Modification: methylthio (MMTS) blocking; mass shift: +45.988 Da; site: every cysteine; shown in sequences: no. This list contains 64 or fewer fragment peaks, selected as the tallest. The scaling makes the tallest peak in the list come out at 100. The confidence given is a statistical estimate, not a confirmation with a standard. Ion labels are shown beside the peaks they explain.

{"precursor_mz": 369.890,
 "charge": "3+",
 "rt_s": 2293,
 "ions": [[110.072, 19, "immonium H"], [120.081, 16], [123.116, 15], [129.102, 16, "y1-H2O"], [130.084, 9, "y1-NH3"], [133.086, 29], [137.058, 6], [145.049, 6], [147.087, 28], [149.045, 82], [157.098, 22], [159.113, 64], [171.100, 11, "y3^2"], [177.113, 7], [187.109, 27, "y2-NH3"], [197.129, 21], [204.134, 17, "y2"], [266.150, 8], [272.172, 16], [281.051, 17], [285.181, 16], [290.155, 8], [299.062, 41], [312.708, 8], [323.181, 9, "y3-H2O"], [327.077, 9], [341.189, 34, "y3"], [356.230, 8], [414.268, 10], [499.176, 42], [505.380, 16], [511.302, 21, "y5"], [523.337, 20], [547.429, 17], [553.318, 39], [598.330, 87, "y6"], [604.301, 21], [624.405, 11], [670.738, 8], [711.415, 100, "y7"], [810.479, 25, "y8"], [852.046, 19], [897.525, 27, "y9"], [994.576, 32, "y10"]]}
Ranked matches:
#1 LPSVLSGLHGK (99%)
Mods: none
Explained intensity: 41%
Bond coverage: 8 of 10
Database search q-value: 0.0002
Protein: dynamin GTPase (AN1_LOCUS1112, A0A654EJ85)
Position in protein: 302-312
Species: Arabidopsis thaliana
Precursor neutral mass: 1106.648 Da
Stretches of unproven order: G7-L8, G10-K11

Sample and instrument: Sample origin: Arabidopsis thaliana. The sample: extract: anti-GFP immunoprecipitation. The proteins were cleaved with trypsin. Mass spectrometer: Orbitrap Exploris 480.